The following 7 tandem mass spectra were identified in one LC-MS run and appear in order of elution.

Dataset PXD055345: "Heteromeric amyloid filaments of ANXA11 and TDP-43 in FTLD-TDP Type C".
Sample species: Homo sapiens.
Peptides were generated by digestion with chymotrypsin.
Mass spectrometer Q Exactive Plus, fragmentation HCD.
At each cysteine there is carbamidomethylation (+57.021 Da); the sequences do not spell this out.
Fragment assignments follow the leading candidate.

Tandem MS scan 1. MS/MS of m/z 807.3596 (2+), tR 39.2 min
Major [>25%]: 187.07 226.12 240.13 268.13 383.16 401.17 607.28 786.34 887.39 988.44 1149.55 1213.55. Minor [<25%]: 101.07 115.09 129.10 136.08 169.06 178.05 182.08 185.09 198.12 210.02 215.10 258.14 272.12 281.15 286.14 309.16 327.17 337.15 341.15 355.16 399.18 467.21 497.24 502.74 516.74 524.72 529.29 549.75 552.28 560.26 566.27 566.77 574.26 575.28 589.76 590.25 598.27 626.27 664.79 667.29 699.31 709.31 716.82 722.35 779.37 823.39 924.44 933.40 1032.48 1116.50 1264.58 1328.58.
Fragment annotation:
* 182.08 = y1
* 281.15 = y2
* 552.28 = y4
* 699.31 = y5
* 786.34 = y6
* 887.39 = y7
* 988.44 = y8
* 1116.50 = y9
* 1213.55 = y10
* 607.28 = y10 2+
* 1328.58 = y11
* 664.79 = y11 2+
* 187.07 = b2
* 286.14 = b3
* 401.17 = b4
* 626.27 = b6
* 667.29 = b12 2+
* 716.82 = b13 2+
* 722.35 = y6-CH4SO
* 823.39 = y7-CH4SO
* 924.44 = y8-CH4SO
* 549.75 = y9-H2O 2+
* 1149.55 = y10-CH4SO
* 575.28 = y10-CH4SO 2+
* 598.27 = y10-H2O 2+
* 1264.58 = y11-CH4SO
* 169.06 = b2-H2O
* 268.13 = b3-H2O
* 383.16 = b4-H2O
* 709.31 = b7-H2O
* 258.14 = a3
* 198.12 = int(PQ-CO)
* 215.10 = int(VD)
* 226.12 = int(PQ)
* 272.12 = int(GVD)
* 309.16 = int(PQT-H2O)
* 327.17 = int(PQT)
* 341.15 = int(DPQ)
* 101.07 = imm Q
* 136.08 = imm Y
Peptide call: EGVDPQTTSM[Oxidation]RDVY (0.99)
Order not shown by the fragments: E1-G2, R11-D12

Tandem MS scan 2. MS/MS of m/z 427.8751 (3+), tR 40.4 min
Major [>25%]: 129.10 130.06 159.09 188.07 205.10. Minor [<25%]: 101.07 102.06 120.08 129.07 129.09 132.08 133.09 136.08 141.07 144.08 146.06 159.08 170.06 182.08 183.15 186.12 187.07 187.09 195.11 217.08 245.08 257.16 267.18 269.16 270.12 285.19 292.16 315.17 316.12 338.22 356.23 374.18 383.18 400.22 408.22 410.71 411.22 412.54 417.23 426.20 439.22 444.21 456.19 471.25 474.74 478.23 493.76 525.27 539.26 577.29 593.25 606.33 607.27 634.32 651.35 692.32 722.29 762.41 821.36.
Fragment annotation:
* 205.10 = y1
* 129.07 = b2
* 257.16 = b3
* 356.23 = b4
* 471.25 = b5
* 634.32 = b6
* 762.41 = b7
* 417.23 = b8 2+
* 474.74 = b9 2+
* 539.26 = b10 2+
* 187.09 = y1-H2O
* 120.08 = b3-H2O 2+
* 338.22 = b4-H2O
* 408.22 = b8-H2O 2+
* 101.07 = a2
* 606.33 = a6
* 285.19 = int(GKV)
* 315.17 = int(KAD)
* 400.22 = int(GKVD)
* 444.21 = int(KADE)
* 478.23 = int(DYKA)
* 102.06 = imm E
* 136.08 = imm Y
* 159.09 = imm W
Peptide call: AGKVDYKADEW (0.99)
Order not shown by the fragments: A1-G2

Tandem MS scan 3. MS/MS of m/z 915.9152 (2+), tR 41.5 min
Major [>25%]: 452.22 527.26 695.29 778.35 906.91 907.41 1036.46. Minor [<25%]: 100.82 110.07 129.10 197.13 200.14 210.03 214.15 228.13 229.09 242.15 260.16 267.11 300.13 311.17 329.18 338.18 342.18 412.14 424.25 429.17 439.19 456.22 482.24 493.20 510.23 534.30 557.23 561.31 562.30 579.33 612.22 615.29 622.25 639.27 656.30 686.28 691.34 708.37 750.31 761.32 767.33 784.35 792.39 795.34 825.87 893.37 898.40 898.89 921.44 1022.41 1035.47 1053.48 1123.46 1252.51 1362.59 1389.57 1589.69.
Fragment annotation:
* 338.18 = y2
* 452.22 = y3
* 778.35 = y6
* 893.37 = y7
* 1022.41 = y8
* 1123.46 = y9
* 1252.51 = y10
* 1389.57 = y11
* 695.29 = y11 2+
* 1589.69 = y13
* 795.34 = y13 2+
* 242.15 = b2
* 329.18 = b3
* 579.33 = b5
* 708.37 = b6
* 1053.48 = b9
* 761.32 = y6-NH3
* 686.28 = y11-H2O 2+
* 311.17 = b3-H2O
* 424.25 = b4-H2O
* 561.31 = b5-H2O
* 562.30 = b5-NH3
* 691.34 = b6-NH3
* 792.39 = b7-NH3
* 921.44 = b8-NH3
* 1035.47 = b9-H2O
* 1036.46 = b9-NH3
* 1362.59 = b12-NH3
* 214.15 = a2
* 906.91 = parent-H2O 2+
* 907.41 = parent-NH3 2+
* 267.11 = int(HE)
* 110.07 = imm H
Peptide call: QLSIHETEDPNDNRY (0.99)
Order not shown by the fragments: Q1-L2, P10-D12, R14-Y15

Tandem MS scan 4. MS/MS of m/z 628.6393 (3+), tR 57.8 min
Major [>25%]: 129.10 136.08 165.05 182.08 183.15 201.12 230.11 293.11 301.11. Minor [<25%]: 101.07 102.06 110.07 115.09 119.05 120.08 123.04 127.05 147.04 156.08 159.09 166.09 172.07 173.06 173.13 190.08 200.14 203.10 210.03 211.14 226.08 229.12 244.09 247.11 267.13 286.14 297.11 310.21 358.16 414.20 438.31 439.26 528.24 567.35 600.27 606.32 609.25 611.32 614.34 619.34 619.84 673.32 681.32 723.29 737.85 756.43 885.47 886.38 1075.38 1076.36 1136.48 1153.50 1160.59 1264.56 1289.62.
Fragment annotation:
* 182.08 = y1
* 173.06 = b2
* 301.11 = b3
* 414.20 = b4
* 528.24 = b5
* 886.38 = b8
* 1136.48 = b10
* 681.32 = b12 2+
* 293.11 = y2-H2O
* 310.21 = int(PIV)
* 438.31 = int(KPIV)
* 439.26 = int(PIVE)
* 101.07 = imm Q
* 102.06 = imm E
* 136.08 = imm Y
Peptide call: GDQINKDDSYKPIVEY (0.99)
Order not shown by the fragments: G1-D2, K6-D8, S9-Y10, K11-P12, I13-E15

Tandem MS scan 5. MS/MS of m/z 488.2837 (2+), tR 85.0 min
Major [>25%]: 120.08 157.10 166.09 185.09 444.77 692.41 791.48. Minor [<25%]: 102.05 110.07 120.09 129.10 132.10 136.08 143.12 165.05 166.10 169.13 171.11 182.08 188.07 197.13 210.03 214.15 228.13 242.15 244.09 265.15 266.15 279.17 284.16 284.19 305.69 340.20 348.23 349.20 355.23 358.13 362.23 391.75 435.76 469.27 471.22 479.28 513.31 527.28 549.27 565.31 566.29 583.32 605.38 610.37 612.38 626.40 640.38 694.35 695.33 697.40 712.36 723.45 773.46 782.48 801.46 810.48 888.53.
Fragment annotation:
* 166.09 = y1
* 279.17 = y2
* 605.38 = y5
* 692.41 = y6
* 791.48 = y7
* 888.53 = y8
* 444.77 = y8 2+
* 185.09 = b2
* 284.16 = b3
* 640.38 = b6
* 697.40 = b7
* 349.20 = b7 2+
* 810.48 = b8
* 773.46 = y7-H2O
* 435.76 = y8-H2O 2+
* 266.15 = b3-H2O
* 340.20 = b7-H2O 2+
* 157.10 = a2
* 612.38 = a6
* 782.48 = a8
* 479.28 = parent-H2O 2+
* 143.12 = int(IG-CO)
* 169.13 = int(PV-CO)
* 171.11 = int(IG)
* 197.13 = int(PV)
* 284.19 = int(IGL)
* 610.37 = int(PVSRIG)
* 120.08 = imm F
Peptide call: SPVSRIGLF (0.99)
Order not shown by the fragments: R5-I6
Likely interfering peptide: QILNNEVF, 2+, precursor 488.76. Ions: b2 242.15, y2 265.15, b3 355.23, b4 469.27, b5 583.32, b6 712.36

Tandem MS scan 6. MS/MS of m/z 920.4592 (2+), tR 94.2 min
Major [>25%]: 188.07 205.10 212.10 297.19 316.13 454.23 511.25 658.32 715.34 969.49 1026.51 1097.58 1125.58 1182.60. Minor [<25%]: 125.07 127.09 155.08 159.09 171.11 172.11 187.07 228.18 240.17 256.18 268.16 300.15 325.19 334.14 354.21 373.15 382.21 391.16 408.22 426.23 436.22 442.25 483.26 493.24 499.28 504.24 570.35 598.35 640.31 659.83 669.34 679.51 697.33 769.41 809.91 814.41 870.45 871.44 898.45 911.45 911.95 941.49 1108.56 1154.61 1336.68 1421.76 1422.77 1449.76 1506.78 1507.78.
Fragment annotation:
* 205.10 = y1
* 334.14 = y2
* 391.16 = y3
* 504.24 = y4
* 658.32 = y6
* 715.34 = y7
* 814.41 = y8
* 256.18 = b2
* 442.25 = b3
* 499.28 = b4
* 598.35 = b5
* 769.41 = b7
* 898.45 = b8
* 969.49 = b9
* 1026.51 = b10
* 1125.58 = b11
* 1182.60 = b12
* 1336.68 = b14
* 1449.76 = b15
* 1506.78 = b16
* 316.13 = y2-H2O
* 373.15 = y3-H2O
* 640.31 = y6-H2O
* 697.33 = y7-H2O
* 1108.56 = b11-NH3
* 659.83 = b14-H2O 2+
* 228.18 = a2
* 570.35 = a5
* 870.45 = a8
* 941.49 = a9
* 1097.58 = a11
* 1154.61 = a12
* 1421.76 = a15
* 911.45 = parent-H2O 2+
* 127.09 = int(GP-CO)
* 155.08 = int(GP)
* 171.11 = int(GL)
* 187.07 = int(GE)
* 212.10 = int(GPG)
* 268.16 = int(PGL)
* 300.15 = int(LGE)
* 325.19 = int(GPGL)
* 454.23 = int(PGLGE)
* 159.09 = imm W
* 911.95 = parent-H2O 2+ isotope
* 1422.77 = a15 isotope
* 1507.78 = b16 isotope
Peptide call: RVWGVGNEAGVGPGLGEW (0.99)
Order not shown by the fragments: R1-V2, G6-N7, P13-G14

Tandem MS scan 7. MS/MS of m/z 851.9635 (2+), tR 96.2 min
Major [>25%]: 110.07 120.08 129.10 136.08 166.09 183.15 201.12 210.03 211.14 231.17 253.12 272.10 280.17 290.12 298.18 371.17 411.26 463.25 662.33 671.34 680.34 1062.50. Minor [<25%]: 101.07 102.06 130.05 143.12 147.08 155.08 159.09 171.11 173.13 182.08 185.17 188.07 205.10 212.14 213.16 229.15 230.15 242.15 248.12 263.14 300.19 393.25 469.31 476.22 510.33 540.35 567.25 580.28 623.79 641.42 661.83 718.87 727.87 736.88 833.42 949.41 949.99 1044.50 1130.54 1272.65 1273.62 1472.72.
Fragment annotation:
* 231.17 = y2
* 641.42 = y6
* 949.41 = b10
* 1062.50 = b11
* 580.28 = b12 2+
* 1272.65 = b13
* 680.34 = b14 2+
* 736.88 = b15 2+
* 213.16 = y2-H2O
* 1044.50 = b11-H2O
* 671.34 = b14-H2O 2+
* 727.87 = b15-H2O 2+
* 147.08 = a2
* 101.07 = imm Q
* 102.06 = imm E
Peptide call: SSGSGSQETKIPISLVL (0.90)
Order not shown by the fragments: S1-K10, V16-L17